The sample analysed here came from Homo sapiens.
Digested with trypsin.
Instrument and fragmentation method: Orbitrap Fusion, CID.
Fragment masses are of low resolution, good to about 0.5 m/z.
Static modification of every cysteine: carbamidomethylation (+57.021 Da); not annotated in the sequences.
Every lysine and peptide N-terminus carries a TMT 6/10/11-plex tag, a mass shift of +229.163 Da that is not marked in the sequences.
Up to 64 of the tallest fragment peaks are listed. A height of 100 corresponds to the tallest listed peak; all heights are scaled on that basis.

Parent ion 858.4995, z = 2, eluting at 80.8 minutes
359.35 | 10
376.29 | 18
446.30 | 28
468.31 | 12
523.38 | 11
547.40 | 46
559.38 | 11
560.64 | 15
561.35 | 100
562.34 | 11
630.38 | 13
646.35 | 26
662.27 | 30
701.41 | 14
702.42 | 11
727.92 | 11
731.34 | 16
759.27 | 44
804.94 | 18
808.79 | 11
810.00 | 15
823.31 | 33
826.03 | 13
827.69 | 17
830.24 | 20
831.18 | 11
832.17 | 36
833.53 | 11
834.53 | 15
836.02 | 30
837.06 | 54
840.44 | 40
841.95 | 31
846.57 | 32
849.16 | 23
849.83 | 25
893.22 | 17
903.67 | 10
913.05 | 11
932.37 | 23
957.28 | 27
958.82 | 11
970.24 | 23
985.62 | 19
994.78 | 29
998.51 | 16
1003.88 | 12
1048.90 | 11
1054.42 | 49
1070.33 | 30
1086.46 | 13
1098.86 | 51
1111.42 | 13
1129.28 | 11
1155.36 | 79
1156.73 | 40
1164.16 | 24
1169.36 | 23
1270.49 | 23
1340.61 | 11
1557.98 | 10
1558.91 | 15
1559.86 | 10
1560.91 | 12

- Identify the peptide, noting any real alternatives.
  TDDTPVVLVGNK (firm, 99%)

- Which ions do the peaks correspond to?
  y1 = 376.29; y3 = 547.40; b3 = 561.35; b3 iso1 = 562.34; y4 = 646.35; b4 = 662.27; y5 or b5 = 759.27; p-H2O^2+ = 849.16; b7 or y7 = 957.28; y8 = 1054.42; b8 = 1070.33; y9 = 1155.36; b9 = 1169.36; y10 = 1270.49; b11 = 1340.61

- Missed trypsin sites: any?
  The peptide contains none.